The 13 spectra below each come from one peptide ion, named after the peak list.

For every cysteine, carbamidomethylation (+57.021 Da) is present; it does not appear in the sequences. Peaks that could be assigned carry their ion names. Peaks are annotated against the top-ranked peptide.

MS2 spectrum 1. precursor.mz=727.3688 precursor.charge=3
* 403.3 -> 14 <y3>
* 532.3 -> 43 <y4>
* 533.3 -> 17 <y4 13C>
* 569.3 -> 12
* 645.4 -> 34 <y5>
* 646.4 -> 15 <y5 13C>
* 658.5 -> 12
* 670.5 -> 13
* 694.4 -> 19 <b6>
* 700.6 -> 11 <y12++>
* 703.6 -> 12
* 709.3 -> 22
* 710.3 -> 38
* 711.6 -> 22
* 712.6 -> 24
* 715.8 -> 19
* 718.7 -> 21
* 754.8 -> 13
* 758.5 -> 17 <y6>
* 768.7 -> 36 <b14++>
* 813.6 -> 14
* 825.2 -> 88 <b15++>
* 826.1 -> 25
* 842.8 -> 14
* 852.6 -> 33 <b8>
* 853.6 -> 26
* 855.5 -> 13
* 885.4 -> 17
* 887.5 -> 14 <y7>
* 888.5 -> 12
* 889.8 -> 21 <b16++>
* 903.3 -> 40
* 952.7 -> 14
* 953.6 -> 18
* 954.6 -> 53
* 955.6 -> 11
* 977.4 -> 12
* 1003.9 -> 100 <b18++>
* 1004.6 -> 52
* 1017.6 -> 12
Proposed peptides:
- YNVMDASATVLQEILEEVR [confident, 99%]
Formula: C94H154N24O33S
Monoisotopic mass: 2179.0831 Da
Stretches of unproven order: Y1-A6, T9-Q12, E17-V18

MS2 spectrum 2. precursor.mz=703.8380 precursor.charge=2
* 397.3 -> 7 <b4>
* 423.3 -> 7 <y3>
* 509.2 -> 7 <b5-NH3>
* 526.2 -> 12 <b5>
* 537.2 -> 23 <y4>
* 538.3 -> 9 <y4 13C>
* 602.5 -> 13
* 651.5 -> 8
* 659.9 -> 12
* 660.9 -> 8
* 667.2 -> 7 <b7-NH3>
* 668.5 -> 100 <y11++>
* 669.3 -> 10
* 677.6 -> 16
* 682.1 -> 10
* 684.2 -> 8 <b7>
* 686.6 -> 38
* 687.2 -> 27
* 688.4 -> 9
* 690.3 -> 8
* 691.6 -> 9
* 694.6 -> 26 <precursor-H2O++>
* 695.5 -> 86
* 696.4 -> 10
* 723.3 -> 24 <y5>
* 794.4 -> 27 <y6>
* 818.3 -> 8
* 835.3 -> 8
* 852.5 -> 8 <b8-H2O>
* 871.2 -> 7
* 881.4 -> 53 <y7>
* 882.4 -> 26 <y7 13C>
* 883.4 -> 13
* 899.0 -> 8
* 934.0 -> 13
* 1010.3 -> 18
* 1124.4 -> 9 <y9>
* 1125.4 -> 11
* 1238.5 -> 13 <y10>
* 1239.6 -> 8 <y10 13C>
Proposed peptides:
- APNNESAWNYLK [confident, 99%]
Formula: C63H91N17O20
Monoisotopic mass: 1405.6626 Da
Stretches of unproven order: Y10-K12

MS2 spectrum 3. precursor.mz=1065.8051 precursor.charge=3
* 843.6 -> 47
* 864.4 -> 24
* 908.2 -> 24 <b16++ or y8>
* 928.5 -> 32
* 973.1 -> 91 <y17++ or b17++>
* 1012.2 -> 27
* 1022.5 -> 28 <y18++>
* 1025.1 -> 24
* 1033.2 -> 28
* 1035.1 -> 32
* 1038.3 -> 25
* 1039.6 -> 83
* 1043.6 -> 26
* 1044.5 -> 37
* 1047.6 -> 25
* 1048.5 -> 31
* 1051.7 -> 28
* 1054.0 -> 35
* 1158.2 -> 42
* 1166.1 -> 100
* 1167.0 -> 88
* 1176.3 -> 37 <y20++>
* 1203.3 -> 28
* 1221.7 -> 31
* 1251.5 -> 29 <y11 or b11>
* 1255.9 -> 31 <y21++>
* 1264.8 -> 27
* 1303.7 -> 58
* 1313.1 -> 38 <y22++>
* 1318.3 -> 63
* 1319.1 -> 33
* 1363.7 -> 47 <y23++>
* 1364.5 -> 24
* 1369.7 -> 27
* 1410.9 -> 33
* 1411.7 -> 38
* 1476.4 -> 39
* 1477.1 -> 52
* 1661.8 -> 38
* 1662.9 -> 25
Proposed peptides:
- GVVDVTNCFCVPHNESEDEVAADLEYAR [fairly confident, 90%]
Formula: C134H203N37O50S2
Monoisotopic mass: 3194.3921 Da
Stretches of unproven order: G1-V5, F9-C10, V11-R28

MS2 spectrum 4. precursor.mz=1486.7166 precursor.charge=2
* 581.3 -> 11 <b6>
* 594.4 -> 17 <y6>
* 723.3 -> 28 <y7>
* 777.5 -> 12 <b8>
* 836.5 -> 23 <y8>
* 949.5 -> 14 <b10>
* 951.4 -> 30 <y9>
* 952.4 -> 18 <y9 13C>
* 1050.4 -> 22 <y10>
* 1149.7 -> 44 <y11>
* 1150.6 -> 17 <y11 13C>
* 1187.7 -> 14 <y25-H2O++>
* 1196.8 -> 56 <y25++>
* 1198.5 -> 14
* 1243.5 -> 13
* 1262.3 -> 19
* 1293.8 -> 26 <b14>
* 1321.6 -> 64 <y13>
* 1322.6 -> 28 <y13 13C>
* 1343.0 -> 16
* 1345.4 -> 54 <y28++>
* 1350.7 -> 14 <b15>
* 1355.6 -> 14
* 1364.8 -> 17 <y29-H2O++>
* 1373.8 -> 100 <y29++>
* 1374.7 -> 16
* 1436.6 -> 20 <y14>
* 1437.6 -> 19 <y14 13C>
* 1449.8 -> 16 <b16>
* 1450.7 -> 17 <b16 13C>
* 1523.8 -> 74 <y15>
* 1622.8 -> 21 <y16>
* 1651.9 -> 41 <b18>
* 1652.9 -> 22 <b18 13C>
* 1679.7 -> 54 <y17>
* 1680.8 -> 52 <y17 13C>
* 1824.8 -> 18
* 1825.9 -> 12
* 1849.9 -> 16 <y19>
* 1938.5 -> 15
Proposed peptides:
- LLGPAEPVGDSSGLGVSDGDVVDLEEGSSSK [confident, 99%]
Formula: C124H202N32O52
Monoisotopic mass: 2971.4146 Da
Stretches of unproven order: P4-E6, P7-V8, G9-D10, G13-L14, G19-D20, E26-K31

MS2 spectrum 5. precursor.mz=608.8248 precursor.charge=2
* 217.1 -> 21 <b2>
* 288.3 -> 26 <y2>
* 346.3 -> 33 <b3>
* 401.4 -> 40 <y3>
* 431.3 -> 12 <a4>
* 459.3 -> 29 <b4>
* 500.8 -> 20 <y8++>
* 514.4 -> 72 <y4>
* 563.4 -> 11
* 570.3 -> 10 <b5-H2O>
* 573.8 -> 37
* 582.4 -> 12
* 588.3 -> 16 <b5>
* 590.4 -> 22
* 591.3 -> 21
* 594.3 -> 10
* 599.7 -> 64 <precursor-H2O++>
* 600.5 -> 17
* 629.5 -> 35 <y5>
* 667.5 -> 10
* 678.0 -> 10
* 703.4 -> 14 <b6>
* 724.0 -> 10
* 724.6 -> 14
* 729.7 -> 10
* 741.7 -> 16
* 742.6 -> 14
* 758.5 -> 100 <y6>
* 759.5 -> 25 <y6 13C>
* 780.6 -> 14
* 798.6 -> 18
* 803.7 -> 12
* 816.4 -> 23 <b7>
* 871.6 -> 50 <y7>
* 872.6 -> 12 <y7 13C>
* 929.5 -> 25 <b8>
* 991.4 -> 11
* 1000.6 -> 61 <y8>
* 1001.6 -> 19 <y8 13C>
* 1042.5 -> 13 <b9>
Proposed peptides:
- SEEIEDIILR [confident, 99%]
Formula: C52H89N13O20
Monoisotopic mass: 1215.6347 Da
Stretches of unproven order: S1-E2

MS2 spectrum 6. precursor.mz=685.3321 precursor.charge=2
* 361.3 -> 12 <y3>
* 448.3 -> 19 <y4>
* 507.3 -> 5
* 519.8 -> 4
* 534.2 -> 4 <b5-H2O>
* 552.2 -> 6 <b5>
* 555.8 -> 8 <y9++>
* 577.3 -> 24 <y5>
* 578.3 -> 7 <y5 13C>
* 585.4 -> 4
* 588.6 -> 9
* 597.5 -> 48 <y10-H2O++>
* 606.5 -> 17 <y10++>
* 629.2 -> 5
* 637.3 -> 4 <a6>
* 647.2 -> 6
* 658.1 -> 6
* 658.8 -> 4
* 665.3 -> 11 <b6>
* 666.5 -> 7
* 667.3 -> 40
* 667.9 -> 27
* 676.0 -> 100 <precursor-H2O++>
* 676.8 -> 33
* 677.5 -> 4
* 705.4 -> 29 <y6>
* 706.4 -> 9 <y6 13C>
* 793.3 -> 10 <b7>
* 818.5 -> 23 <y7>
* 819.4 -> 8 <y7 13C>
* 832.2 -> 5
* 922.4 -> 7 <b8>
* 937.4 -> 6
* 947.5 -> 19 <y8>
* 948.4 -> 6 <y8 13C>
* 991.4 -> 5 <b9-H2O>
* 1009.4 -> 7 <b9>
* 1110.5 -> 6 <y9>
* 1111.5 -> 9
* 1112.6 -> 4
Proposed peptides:
- ASTYELQESSVR [confident, 99%]
Formula: C57H92N16O23
Monoisotopic mass: 1368.6521 Da
Stretches of unproven order: A1-S2, S10-R12

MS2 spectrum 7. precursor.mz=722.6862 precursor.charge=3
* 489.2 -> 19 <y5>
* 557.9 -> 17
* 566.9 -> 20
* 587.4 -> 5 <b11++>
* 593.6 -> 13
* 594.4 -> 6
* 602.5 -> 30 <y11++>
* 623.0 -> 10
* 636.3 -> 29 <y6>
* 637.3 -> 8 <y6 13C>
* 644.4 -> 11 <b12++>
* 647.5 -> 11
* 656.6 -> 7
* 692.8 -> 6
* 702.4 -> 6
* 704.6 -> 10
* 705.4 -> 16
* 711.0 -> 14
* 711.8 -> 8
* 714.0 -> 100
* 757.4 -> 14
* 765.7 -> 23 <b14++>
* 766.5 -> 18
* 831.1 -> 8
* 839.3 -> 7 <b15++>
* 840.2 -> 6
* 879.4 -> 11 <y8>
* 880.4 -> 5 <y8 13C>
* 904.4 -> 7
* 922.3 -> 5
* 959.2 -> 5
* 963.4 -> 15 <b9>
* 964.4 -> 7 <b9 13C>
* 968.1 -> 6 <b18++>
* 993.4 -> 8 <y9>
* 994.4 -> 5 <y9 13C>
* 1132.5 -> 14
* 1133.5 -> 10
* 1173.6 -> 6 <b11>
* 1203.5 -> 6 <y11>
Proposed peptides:
- KPGSISDYDPLNNEFGSIGR [fairly confident, 90%]
Formula: C94H144N26O33
Monoisotopic mass: 2165.0389 Da
Stretches of unproven order: K1-D9, P10-L11, N13-E14, G16-I18, G19-R20

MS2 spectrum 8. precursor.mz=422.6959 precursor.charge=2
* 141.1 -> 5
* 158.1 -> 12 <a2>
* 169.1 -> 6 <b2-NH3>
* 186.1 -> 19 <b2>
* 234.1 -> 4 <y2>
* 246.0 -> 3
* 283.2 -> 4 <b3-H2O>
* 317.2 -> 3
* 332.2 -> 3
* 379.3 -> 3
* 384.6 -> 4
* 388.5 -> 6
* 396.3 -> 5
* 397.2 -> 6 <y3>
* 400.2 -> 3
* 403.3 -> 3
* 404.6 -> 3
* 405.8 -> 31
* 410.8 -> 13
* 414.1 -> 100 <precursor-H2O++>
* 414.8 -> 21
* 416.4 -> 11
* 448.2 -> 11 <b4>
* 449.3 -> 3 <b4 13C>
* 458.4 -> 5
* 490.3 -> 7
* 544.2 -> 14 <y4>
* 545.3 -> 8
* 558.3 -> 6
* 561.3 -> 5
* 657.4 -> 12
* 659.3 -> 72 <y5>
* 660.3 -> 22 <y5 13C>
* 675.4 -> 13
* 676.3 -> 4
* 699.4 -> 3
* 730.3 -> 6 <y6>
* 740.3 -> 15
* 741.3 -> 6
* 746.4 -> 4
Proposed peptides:
- NADFYSK [confident, 99%]
Formula: C38H53N9O13
Monoisotopic mass: 843.3763 Da
Stretches of unproven order: S6-K7

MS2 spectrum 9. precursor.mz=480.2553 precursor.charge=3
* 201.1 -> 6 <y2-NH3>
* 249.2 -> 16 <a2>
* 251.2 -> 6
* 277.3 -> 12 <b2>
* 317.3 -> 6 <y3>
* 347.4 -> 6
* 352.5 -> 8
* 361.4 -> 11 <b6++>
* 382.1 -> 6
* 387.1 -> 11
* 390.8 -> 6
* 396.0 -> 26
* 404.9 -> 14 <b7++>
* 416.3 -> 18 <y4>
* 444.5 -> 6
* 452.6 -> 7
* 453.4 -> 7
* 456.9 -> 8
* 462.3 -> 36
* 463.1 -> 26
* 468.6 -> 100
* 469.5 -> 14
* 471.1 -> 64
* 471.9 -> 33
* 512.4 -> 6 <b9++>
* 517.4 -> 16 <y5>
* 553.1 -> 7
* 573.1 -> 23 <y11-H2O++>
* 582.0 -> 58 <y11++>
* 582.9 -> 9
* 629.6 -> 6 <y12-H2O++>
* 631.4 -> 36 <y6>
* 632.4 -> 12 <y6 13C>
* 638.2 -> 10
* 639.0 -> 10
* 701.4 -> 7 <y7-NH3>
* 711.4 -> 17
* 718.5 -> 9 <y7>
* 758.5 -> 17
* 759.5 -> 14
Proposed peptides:
- YLKDNSSNTVVAK [confident, 99%]
Formula: C62H103N17O22
Monoisotopic mass: 1437.7464 Da
Stretches of unproven order: Y1-L2, K3-S6, V11-K13

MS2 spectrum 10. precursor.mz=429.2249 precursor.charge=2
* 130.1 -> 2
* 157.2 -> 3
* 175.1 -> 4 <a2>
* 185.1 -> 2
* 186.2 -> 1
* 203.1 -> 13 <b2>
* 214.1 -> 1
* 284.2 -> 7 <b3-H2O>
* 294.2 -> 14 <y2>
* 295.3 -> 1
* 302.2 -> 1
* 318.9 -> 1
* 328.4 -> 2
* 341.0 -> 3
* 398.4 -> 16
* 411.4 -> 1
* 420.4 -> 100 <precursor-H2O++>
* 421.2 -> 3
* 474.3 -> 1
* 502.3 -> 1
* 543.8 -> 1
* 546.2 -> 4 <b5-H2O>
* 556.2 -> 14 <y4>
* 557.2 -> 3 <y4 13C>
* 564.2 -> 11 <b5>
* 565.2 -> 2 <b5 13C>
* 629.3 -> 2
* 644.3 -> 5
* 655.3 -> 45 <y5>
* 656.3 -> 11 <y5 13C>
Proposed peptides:
- TTVFDFK [fairly confident, 95%]
Formula: C41H60N8O12
Monoisotopic mass: 856.4331 Da
Stretches of unproven order: F4-D5, F6-K7

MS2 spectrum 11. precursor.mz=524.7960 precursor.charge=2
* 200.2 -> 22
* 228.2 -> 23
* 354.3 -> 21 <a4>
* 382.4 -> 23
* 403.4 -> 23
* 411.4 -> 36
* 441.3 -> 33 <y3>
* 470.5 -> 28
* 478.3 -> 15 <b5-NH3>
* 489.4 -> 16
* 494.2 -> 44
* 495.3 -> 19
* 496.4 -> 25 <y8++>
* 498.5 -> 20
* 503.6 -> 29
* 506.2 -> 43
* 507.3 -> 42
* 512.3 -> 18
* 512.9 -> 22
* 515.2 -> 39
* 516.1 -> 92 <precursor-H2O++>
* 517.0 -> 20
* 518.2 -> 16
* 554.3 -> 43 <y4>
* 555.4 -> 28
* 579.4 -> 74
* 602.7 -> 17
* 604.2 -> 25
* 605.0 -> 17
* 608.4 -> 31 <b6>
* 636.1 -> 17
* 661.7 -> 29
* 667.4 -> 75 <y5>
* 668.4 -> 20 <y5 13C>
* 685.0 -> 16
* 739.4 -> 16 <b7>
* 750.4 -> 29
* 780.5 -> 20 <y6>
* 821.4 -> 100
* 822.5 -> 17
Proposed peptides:
- GPNILIMYK [confident, 99%]
Formula: C49H81N11O12S
Monoisotopic mass: 1047.5787 Da
Stretches of unproven order: P2-N3, Y8-K9

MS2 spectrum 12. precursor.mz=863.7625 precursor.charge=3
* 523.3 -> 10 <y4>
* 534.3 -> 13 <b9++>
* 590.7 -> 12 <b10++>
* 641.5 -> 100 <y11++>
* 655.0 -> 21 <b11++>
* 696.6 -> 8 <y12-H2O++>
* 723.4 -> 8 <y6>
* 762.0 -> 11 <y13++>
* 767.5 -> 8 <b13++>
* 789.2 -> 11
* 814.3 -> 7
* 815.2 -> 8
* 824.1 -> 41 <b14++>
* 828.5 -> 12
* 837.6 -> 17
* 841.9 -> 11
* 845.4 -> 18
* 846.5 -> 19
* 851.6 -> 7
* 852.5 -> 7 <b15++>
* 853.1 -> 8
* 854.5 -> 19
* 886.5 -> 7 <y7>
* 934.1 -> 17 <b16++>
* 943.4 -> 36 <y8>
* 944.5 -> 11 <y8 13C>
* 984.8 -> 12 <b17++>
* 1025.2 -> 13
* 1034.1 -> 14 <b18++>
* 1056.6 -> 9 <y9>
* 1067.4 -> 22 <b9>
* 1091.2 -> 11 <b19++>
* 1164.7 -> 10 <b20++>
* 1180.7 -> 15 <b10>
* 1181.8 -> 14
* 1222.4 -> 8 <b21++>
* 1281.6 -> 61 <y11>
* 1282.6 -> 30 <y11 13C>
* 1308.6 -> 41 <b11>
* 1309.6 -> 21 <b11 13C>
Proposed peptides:
- NQVLHCESVLQPQLGYTVNFDK [confident, 99%]
Formula: C114H177N31O36S
Monoisotopic mass: 2588.2693 Da
Stretches of unproven order: N1-V9, P12-Q13

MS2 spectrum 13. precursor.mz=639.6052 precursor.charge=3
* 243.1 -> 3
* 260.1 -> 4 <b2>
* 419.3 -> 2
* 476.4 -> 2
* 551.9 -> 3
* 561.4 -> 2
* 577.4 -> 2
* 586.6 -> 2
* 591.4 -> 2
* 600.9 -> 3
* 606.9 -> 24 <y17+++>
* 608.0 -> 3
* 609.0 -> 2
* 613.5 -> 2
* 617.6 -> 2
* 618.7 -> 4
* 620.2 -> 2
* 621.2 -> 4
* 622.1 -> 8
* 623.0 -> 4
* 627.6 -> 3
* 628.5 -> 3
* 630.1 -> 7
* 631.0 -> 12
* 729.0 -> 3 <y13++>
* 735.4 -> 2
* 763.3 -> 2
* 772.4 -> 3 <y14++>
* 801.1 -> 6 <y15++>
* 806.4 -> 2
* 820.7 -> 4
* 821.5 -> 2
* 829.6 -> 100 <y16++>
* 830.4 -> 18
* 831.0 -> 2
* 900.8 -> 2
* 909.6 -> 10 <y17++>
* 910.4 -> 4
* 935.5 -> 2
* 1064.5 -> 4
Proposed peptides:
- VCGGSGQEHEIDNDGNTK [fairly confident, 90%]
Formula: C74H117N25O33S
Monoisotopic mass: 1915.7966 Da
Stretches of unproven order: G6-K18

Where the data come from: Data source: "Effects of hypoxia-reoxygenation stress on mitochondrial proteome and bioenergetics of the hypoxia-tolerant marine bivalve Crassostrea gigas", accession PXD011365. Taxonomy: Magallana gigas. Proteins were digested with trypsin. MS2 resolution: low (0.5 m/z tolerance).